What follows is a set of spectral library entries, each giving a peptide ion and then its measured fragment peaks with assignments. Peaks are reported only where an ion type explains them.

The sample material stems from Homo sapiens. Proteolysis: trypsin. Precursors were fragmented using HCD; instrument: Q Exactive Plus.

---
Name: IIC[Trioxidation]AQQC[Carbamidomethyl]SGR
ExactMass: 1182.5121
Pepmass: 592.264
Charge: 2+
msms:
- [84.045, 10, "immonium Q-NH3"]
- [86.097, 100, "immonium L/I"]
- [101.071, 9, "immonium Q"]
- [133.043, 4, "immonium C(cam)"]
- [158.092, 6, "y1-NH3"]
- [175.119, 23, "y1"]
- [199.180, 38, "a2"]
- [227.175, 13, "b2"]
- [232.141, 7, "y2"]
- [319.173, 12, "y3"]
- [378.169, 4, "b3"]
- [479.203, 23, "y4"]
- [607.261, 23, "y5"]
- [718.286, 6, "y6-NH3"]
- [735.320, 25, "y6"]
- [789.329, 4, "y7-NH3"]
- [806.357, 17, "y7"]
Posterior probability: 90%

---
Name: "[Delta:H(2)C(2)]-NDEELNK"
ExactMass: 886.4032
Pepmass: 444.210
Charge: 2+
msms:
- [84.045, 15, "immonium E-H2O"]
- [84.081, 45, "immonium K-NH3"]
- [86.097, 61, "immonium L/I"]
- [87.056, 16, "immonium N"]
- [88.040, 20, "immonium D"]
- [101.107, 3, "immonium K"]
- [102.055, 21, "immonium E"]
- [113.071, 49, "a1"]
- [129.102, 100, "y1-H2O"]
- [130.086, 21, "y1-NH3"]
- [141.066, 20, "b1"]
- [147.113, 42, "y1"]
- [228.098, 15, "a2"]
- [244.129, 16, "y2-NH3"]
- [256.092, 18, "b2"]
- [261.156, 39, "y2"]
- [368.108, 7, "b3-NH3"]
- [374.240, 20, "y3"]
- [385.137, 7, "b3"]
- [485.270, 14, "y4-H2O"]
- [497.153, 7, "b4-NH3"]
- [503.282, 17, "y4"]
- [514.180, 6, "b4"]
- [614.317, 7, "y5-H2O"]
- [632.328, 12, "y5"]
Posterior probability: 85%